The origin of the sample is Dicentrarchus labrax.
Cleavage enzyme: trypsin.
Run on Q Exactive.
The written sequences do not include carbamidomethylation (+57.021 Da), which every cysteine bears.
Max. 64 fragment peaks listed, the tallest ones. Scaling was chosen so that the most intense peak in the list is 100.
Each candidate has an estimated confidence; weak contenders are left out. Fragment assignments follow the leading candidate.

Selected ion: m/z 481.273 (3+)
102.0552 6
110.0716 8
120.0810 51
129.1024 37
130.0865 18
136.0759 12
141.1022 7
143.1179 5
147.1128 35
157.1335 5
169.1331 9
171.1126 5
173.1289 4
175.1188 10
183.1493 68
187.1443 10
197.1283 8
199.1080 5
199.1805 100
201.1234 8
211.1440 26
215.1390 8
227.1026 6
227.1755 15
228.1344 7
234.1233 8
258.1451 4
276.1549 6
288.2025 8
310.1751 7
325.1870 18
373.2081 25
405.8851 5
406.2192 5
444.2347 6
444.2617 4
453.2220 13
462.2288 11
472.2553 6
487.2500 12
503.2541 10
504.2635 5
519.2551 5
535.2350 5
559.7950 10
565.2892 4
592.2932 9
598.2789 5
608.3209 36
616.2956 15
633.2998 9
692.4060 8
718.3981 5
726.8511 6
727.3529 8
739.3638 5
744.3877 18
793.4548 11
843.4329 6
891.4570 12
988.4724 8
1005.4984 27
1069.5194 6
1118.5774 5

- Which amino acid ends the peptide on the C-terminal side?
  It is lysine (K).

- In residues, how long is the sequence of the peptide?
  12 amino acid residues.

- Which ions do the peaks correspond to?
  102.0552: imm(E); 120.0810: imm(F); 129.1024: y1-H2O; 130.0865: y1-NH3; 147.1128: y1; 183.1493: internal-LP-CO; 199.1080: internal-PE-CO; 199.1805: a2; 211.1440: internal-LP; 227.1026: internal-PE; 227.1755: b2; 228.1344: internal-LN; 258.1451: y2-H2O; 276.1549: y2; 325.1870: internal-PLN; 373.2081: y3; 405.8851: y10 3+; 406.2192: y10 3+ isotope; 472.2553: internal-PLNF; 487.2500: y4; 503.2541: y8 2+; 519.2551: internal-NFKE; 559.7950: y9 2+; 598.2789: y5-H2O; 608.3209: y10 2+; 616.2956: y5; 744.3877: y6; 891.4570: y7; 988.4724: y8-NH3; 1005.4984: y8; 1118.5774: y9

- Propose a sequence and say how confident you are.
  LLPLNFKENPEK
Confidence: 99%